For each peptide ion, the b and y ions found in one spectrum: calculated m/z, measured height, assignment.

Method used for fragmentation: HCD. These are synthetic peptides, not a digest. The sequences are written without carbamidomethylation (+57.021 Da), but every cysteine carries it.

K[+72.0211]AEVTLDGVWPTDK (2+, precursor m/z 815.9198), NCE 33
147.113 27 y(1)
262.140 13 y(2)
272.160 52 b(2)
363.187 8 y(3)
401.203 84 b(3)
460.240 100 y(4)
500.271 8 b(4)
646.320 42 y(5)
680.343 17 y(12)^2+
742.867 2 b(13)^2+
745.388 4 y(6)
802.409 23 y(7)
829.430 5 b(7)
917.436 20 y(8)
985.520 24 b(9)
1030.520 16 y(9)
1131.568 37 y(10)
1230.636 13 y(11)
1359.679 18 y(12)
1430.716 8 y(13)

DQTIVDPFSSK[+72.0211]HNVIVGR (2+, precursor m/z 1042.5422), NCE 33
175.119 4 y(1)
232.140 11 y(2)
244.093 35 b(2)
331.209 10 y(3)
345.140 39 b(3)
444.293 12 y(4)
458.225 8 b(4)
541.309 1 y(9)^2+
543.361 5 y(5)
557.293 2 b(5)
584.825 6 y(10)^2+
657.404 12 y(6)
658.359 4 y(11)^2+
672.320 1 b(6)
706.886 40 y(12)^2+
764.399 7 y(13)^2+
794.463 18 y(7)
813.934 5 y(14)^2+
870.476 2 y(15)^2+
920.999 3 y(16)^2+
994.579 6 y(8)
1081.611 13 y(9)
1168.643 22 y(10)
1315.712 7 y(11)
1412.765 100 y(12)
1427.680 1 b(12)
1527.791 34 y(13)
1541.723 1 b(13)
1626.860 20 y(14)
1640.792 1 b(14)
1739.944 4 y(15)
1753.875 1 b(15)
1840.992 1 y(16)
1852.944 1 b(16)

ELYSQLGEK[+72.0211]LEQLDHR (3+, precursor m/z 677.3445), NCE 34
175.119 43 y(1)
243.134 29 b(2)
312.178 100 y(2)
427.205 21 y(3)
540.289 23 y(4)
555.799 12 y(8)^2+
648.831 28 y(10)^2+
668.347 33 y(5)
705.373 17 y(11)^2+
797.390 62 y(6)
812.918 25 y(13)^2+
894.450 11 y(14)^2+
910.474 58 y(7)
1110.590 27 y(8)
1239.633 10 y(9)
1296.654 43 y(10)
1409.738 14 y(11)

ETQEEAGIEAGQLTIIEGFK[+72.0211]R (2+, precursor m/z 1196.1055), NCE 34
175.119 80 y(1)
231.098 26 b(2)
359.156 24 b(3)
375.235 21 y(2)
488.199 24 b(4)
579.325 100 y(4)
708.367 67 y(5)
745.300 21 b(7)
821.452 55 y(6)
934.536 37 y(7)
987.427 35 b(9)
1035.583 52 y(8)
1148.667 36 y(9)
1276.726 17 y(10)
1333.747 74 y(11)
1404.785 63 y(12)
1533.827 74 y(13)
1646.911 14 y(14)
1703.933 26 y(15)
1774.970 17 y(16)

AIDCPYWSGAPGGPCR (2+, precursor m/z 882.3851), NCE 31
175.119 60 y(1)
185.128 40 b(2)
300.155 40 b(3)
460.186 16 b(4)
522.738 5 y(10)^2+
557.239 8 b(5)
604.269 9 y(11)^2+
643.298 100 y(6)
652.796 11 y(12)^2+
714.335 7 y(7)
720.302 8 b(6)
732.811 9 y(13)^2+
771.357 58 y(8)
858.389 97 y(9)
906.381 7 b(7)
1044.468 62 y(10)
1121.472 1 b(10)
1304.584 85 y(12)
1579.642 4 y(14)

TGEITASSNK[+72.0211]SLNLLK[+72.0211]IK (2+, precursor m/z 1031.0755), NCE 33
147.113 23 y(1)
159.076 33 b(2)
260.197 25 y(2)
288.119 100 b(3)
401.203 11 b(4)
460.313 45 y(3)
573.288 5 b(6)
573.397 27 y(4)
660.320 5 b(7)
686.481 16 y(5)
800.524 27 y(6)
913.608 16 y(7)
1000.640 50 y(8)
1200.756 15 y(9)
1314.799 13 y(10)
1401.831 30 y(11)
1488.863 42 y(12)
1559.900 27 y(13)
1660.948 20 y(14)

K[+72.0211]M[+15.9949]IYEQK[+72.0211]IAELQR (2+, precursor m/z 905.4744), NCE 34
175.119 100 y(1)
348.159 70 b(2)
416.262 15 y(3)
461.243 34 b(3)
616.341 43 y(5)
729.425 28 y(6)
929.541 38 y(7)
1057.600 41 y(8)
1186.643 64 y(9)
1349.706 85 y(10)
1462.790 86 y(11)

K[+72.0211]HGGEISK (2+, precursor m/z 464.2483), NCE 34
147.113 42 y(1)
338.182 9 b(2)
347.229 100 y(3)
395.204 8 b(3)
476.271 24 y(4)
533.293 23 y(5)

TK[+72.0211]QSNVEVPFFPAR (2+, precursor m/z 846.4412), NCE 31
175.119 76 y(1)
302.171 50 b(2)
343.209 36 y(3)
417.237 2 y(7)^2+
430.230 33 b(3)
479.746 3 b(8)^2+
490.277 9 y(4)
517.262 5 b(4)
528.272 3 b(9)^2+
531.293 2 y(9)^2+
588.314 1 y(10)^2+
631.305 1 b(5)
637.346 4 y(5)
675.340 2 b(11)^2+
730.373 8 b(6)
734.398 100 y(6)
759.385 8 b(13)^2+
795.917 2 y(13)^2+
833.467 19 y(7)
859.416 8 b(7)
962.509 37 y(8)
1061.578 22 y(9)
1175.621 11 y(10)
1262.653 23 y(11)
1349.674 3 b(11)
1390.711 25 y(12)

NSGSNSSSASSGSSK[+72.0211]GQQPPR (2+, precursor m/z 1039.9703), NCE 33
175.119 12 y(1)
202.082 17 b(2)
272.172 7 y(2)
346.136 11 b(4)
369.224 100 y(3)
497.283 11 y(4)
682.363 33 y(6)
882.479 15 y(7)
969.511 14 y(8)
1056.543 12 y(9)
1113.565 24 y(10)
1200.597 47 y(11)
1287.629 75 y(12)
1358.666 27 y(13)
1445.698 27 y(14)
1532.730 24 y(15)
1619.762 19 y(16)

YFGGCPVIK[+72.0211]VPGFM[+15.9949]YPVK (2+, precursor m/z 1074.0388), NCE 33
147.113 14 y(1)
311.139 25 b(2)
343.234 31 y(3)
368.160 6 b(3)
425.182 7 b(4)
506.297 15 y(4)
653.333 6 y(5)
857.423 6 y(7)
918.973 85 y(16)^2+
954.475 100 y(8)
1053.544 30 y(9)
1253.660 19 y(10)
1366.744 12 y(11)
1562.865 13 y(13)